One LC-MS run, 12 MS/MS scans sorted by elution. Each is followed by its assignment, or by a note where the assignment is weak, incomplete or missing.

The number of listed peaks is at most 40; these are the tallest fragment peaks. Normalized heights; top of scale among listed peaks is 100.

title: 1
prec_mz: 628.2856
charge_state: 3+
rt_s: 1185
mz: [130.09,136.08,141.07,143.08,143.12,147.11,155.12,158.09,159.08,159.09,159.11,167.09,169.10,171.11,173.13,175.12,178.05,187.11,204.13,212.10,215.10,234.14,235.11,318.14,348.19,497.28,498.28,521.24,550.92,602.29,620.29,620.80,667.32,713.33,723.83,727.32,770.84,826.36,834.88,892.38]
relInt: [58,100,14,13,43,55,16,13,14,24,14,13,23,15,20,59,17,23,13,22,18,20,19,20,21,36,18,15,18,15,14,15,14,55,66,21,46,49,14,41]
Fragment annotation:
y1: 147.11
y2: 234.14
y3: 348.19
y6: 727.32
y10^2+: 620.29
y12^2+: 713.33
y13^2+: 770.84
y14^2+: 834.88
y15^2+: 892.38
b2: 215.10
y1-NH3: 130.09
y14-NH3^2+: 826.36
a2: 187.11
Y immonium: 136.08
y10^2+ isotope: 620.80
Likeliest peptide: VDQN[Deamidated]GENRELTYDNSK, very strong
Modified residues: deamidation on N4
Precursor mass error: +0.5 ppm
Explained intensity: 50%
Bonds covered: 9 of 15
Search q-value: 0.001
Neutral mass: 1881.835 Da

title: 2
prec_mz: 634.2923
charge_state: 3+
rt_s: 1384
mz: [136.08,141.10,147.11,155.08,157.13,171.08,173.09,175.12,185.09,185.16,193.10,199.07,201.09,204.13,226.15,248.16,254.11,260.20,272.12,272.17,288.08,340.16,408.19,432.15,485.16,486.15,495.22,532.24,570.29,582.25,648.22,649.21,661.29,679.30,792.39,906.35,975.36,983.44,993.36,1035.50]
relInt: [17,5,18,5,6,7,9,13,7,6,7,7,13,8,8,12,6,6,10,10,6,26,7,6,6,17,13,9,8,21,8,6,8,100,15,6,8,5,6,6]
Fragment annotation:
y1: 147.11
y2: 248.16
y3: 408.19
y4: 495.22
y5: 582.25
y6: 679.30
y6^2+: 340.16
y7: 792.39
y6-H2O: 661.29
b2-NH3: 199.07
b4-H2O: 485.16
b4-NH3: 486.15
b5-H2O: 648.22
b5-NH3: 649.21
b7-NH3: 906.35
PS internal: 185.09
PSS-H2O internal: 254.11
PSS internal: 272.12
D[Carbamidomethyl]D internal: 288.08
PSSC[Carbamidomethyl] internal: 432.15
Y immonium: 136.08
Likeliest peptide: QSD[Carbamidomethyl]DYKESVLPSSC[Carbamidomethyl]TK, very weak; QSDD[Carbamidomethyl]YKESVLPSSC[Carbamidomethyl]TK, very weak
Positional isomers that this scan does not fully resolve.
Neutral mass: 1899.855 Da

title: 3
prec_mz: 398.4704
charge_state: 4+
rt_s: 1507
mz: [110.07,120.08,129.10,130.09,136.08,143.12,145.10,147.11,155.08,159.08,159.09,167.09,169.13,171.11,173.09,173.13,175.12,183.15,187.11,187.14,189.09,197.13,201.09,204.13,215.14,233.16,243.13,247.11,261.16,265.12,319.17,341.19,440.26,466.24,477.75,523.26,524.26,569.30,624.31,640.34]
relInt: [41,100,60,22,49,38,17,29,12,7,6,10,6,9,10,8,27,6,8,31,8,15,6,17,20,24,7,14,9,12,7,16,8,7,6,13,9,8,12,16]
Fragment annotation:
y1: 147.11
b2: 173.09
y1-H2O: 129.10
y1-NH3: 130.09
b2-H2O: 155.08
a2: 145.10
H immonium: 110.07
Likeliest peptide: ATIESLHH[Carbamidomethyl]ANISIK, very weak; ATIESLH[Carbamidomethyl]HANISIK, very weak; ATIE[Carbamidomethyl]SLHHANISIK, very weak
Positional isomers that this scan does not fully resolve.
Neutral mass: 1589.852 Da

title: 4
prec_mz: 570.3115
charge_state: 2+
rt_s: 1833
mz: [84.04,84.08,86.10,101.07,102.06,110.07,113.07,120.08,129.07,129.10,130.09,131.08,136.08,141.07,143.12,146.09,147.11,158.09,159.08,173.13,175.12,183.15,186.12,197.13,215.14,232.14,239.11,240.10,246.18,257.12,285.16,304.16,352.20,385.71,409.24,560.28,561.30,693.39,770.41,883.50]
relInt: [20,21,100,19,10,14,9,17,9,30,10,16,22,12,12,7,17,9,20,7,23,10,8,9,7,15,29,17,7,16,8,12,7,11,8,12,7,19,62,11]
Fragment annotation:
y1: 147.11
y2: 246.18
y3: 409.24
y6: 693.39
b2: 159.08
y1-H2O: 129.10
y1-NH3: 130.09
b2-H2O: 141.07
a2: 131.08
ANV internal: 285.16
K-NH3 immonium: 84.08
L/I immonium: 86.10
Y immonium: 136.08
Likeliest peptide: GTSSIANVYVK via the M+1 peak, very strong
Modified residues: none
Explained intensity: 43%
Bonds covered: 5 of 10
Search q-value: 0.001
Neutral mass: 1138.608 Da (M+1 peak)

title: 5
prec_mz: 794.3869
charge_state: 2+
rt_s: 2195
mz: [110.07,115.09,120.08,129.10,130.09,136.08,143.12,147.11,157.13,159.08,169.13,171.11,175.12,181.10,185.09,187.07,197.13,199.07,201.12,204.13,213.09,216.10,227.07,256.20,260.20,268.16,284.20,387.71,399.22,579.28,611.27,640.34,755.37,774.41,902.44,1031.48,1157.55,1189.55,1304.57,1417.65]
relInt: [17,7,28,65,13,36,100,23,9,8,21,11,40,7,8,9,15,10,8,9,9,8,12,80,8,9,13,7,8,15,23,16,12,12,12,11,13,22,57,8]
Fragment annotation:
y1: 175.12
y5: 640.34
y6: 755.37
y7: 902.44
y8: 1031.48
y10: 1189.55
y11: 1304.57
y12: 1417.65
b1: 171.11
b2: 284.20
b3: 399.22
a1: 143.12
a2: 256.20
GT internal: 159.08
F immonium: 120.08
Y immonium: 136.08
Likeliest peptide: [Carbamidomethyl]-LIDGTEFDSSYKR, moderate
Neutral mass: 1586.759 Da

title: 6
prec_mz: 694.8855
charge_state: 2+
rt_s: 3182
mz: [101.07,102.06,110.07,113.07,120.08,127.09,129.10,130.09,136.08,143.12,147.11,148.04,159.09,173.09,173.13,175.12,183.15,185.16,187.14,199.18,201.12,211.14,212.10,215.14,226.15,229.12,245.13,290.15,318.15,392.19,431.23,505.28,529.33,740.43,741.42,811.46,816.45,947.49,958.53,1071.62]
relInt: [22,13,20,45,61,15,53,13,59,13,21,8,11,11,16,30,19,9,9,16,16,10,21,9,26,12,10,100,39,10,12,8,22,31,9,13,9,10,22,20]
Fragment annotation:
y1: 147.11
y5: 529.33
y7: 740.43
y8: 811.46
y9: 958.53
y10: 1071.62
b2: 318.15
b3: 431.23
y1-H2O: 129.10
y1-NH3: 130.09
y2-NH3: 201.12
a2: 290.15
TI-CO internal: 187.14
PN internal: 212.10
TI internal: 215.14
F immonium: 120.08
Likeliest peptide: [Carbamidomethyl]-M[Oxidation]IIFAPNPTIAK, weak
Neutral mass: 1387.756 Da

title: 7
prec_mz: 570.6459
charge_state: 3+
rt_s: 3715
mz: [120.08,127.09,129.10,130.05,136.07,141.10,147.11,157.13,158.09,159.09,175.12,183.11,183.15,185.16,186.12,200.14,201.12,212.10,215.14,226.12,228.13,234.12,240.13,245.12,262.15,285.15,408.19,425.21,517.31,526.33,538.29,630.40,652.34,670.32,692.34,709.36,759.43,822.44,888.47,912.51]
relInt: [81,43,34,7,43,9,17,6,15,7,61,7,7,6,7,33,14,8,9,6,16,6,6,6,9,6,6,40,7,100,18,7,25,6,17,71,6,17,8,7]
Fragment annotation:
y1: 175.12
y2: 262.15
y3: 425.21
y4: 538.29
y5: 652.34
y6: 709.36
y7: 822.44
b1: 186.12
b4: 517.31
b5: 630.40
b6: 759.43
b7: 888.47
y1-NH3: 158.09
y2-NH3: 245.12
y3-NH3: 408.19
y6-NH3: 692.34
b2-H2O^2+: 141.10
NI-CO internal: 200.14
NI internal: 228.13
LGN internal: 285.15
F immonium: 120.08
Y immonium: 136.07
Likeliest peptide: [Carbamidomethyl]-KLFALEELGNIYSR, moderate
Neutral mass: 1708.916 Da

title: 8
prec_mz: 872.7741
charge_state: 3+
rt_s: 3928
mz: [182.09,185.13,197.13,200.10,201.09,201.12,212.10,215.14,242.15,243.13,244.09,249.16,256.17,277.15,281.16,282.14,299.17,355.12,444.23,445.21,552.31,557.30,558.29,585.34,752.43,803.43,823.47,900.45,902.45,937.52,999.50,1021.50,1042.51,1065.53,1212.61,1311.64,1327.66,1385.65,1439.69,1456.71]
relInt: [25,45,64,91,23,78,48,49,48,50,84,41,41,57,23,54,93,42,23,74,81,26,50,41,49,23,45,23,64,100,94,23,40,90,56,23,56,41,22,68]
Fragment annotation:
y4: 552.31
y6: 752.43
y7: 823.47
y8: 937.52
y11: 1327.66
y12: 1456.71
b2: 200.10
b3: 299.17
y12-NH3: 1439.69
b2-H2O: 182.09
b3-H2O: 281.16
b3-NH3: 282.14
b4-H2O: 444.23
b4-NH3: 445.21
b5-H2O: 557.30
b5-NH3: 558.29
b9-H2O: 1042.51
b12-H2O: 1385.65
TV internal: 201.12
LE-CO internal: 215.14
LE internal: 243.13
QD internal: 244.09
YL-CO internal: 249.16
YL internal: 277.15
Likeliest peptide: QAVYLLEQDVEDFQNATVNYKK via the M+1 peak, strong
Modified residues: none
Explained intensity: 64%
Bonds covered: 8 of 21
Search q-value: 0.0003
Neutral mass: 2615.300 Da (M+1 peak)

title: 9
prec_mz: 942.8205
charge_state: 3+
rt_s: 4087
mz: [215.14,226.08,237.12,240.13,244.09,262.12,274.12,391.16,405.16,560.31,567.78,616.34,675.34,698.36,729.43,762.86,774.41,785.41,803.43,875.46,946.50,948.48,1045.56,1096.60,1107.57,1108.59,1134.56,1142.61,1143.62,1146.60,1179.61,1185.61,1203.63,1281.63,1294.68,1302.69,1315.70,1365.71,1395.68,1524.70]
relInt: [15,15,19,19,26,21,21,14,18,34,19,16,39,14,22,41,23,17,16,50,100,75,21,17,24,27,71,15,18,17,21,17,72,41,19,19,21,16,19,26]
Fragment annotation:
y5: 616.34
y6: 729.43
y10: 1142.61
b25-NH3^2+: 1281.63
a2: 237.12
y10 isotope: 1143.62
Likeliest peptide: TYPLAAHAAC[Carbamidomethyl]NVAGLTADANILIEQAR via the M+2 peak, weak
Neutral mass: 2825.440 Da (M+2 peak)

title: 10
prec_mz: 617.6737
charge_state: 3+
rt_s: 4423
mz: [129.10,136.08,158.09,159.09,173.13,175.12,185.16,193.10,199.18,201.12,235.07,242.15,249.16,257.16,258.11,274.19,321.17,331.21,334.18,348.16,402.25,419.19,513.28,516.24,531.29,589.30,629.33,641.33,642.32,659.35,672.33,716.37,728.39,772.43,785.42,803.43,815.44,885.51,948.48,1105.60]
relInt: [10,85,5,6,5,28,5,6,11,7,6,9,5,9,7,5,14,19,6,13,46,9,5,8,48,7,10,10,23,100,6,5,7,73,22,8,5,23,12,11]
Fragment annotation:
y1: 175.12
y2: 274.19
y3: 331.21
y4: 402.25
y5: 531.29
y6: 659.35
y7: 772.43
y8: 885.51
y10: 1105.60
b2: 201.12
b8: 803.43
y1-NH3: 158.09
y2-NH3: 257.16
y5-H2O: 513.28
y6-H2O: 641.33
y6-NH3: 642.32
y6-H2O^2+: 321.17
b6-H2O: 629.33
b8-H2O: 785.42
b9-H2O: 948.48
a2: 173.13
IQ internal: 242.15
QE internal: 258.11
GYL internal: 334.18
M[Dioxidation]LA internal: 348.16
Y immonium: 136.08
Likeliest peptide: ISM[Dioxidation]LAVVGYLIQEAGVR, strong
Modified residues: dioxidation on M3
Precursor mass error: +1.1 ppm
Explained intensity: 86%
Bonds covered: 11 of 16
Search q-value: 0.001
Neutral mass: 1849.999 Da

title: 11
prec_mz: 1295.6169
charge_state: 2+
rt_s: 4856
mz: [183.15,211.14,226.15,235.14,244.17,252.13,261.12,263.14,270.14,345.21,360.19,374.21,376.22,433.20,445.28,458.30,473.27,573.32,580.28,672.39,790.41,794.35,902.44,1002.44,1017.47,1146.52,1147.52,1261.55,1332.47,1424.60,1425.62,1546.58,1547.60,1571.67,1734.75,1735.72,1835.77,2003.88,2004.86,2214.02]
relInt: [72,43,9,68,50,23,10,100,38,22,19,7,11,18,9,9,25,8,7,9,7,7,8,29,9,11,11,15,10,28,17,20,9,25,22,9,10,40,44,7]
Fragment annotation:
y2: 244.17
y3: 345.21
y4: 458.30
y5: 573.32
y6: 672.39
y8: 902.44
y9: 1017.47
y10: 1146.52
y11: 1261.55
y12: 1424.60
y13: 1571.67
y14: 1734.75
y15: 1835.77
y17: 2003.88
y17^2+: 1002.44
y19: 2214.02
b2: 263.14
b3: 376.22
b4: 473.27
y2-H2O: 226.15
a2: 235.14
a4: 445.28
IP-CO internal: 183.15
IP internal: 211.14
PAT-H2O internal: 252.13
PAT internal: 270.14
PATY internal: 433.20
PATYF internal: 580.28
y10 isotope: 1147.52
Likeliest peptide: YVIPIPATYFYDEDDDVDLTPK via the M+1 peak, very strong
Modified residues: none
Explained intensity: 82%
Bonds covered: 17 of 21
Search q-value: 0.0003
Neutral mass: 2589.219 Da (M+1 peak)

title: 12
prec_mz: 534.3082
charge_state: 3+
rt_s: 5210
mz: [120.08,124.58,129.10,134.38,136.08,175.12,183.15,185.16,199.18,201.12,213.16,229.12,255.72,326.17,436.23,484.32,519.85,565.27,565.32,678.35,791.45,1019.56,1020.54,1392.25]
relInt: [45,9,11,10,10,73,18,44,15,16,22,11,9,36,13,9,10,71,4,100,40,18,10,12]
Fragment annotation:
y1: 175.12
y3: 436.23
y4: 565.27
y5: 678.35
y6: 791.45
y8: 1019.56
b2: 213.16
a2: 185.16
ID-CO internal: 201.12
ID internal: 229.12
PID internal: 326.17
F immonium: 120.08
Likeliest peptide: LVGTPIDLLIENFR via the M+1 peak, very strong
Modified residues: none
Explained intensity: 79%
Bonds covered: 7 of 13
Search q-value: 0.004
Neutral mass: 1599.903 Da (M+1 peak)

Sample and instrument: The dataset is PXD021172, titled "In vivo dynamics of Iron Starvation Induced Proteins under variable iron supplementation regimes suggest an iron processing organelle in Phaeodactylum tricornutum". Derived from Phaeodactylum tricornutum. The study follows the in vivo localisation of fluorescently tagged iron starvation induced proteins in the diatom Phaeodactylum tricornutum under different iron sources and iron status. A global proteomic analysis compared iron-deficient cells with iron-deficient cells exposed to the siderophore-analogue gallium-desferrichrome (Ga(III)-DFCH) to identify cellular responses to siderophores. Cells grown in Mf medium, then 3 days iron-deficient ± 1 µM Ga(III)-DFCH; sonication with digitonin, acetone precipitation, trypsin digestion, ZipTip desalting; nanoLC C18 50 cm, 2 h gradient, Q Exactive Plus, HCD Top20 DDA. Sample conditions: material: cells. Digestion was done with trypsin. Data acquired on Q Exactive Plus.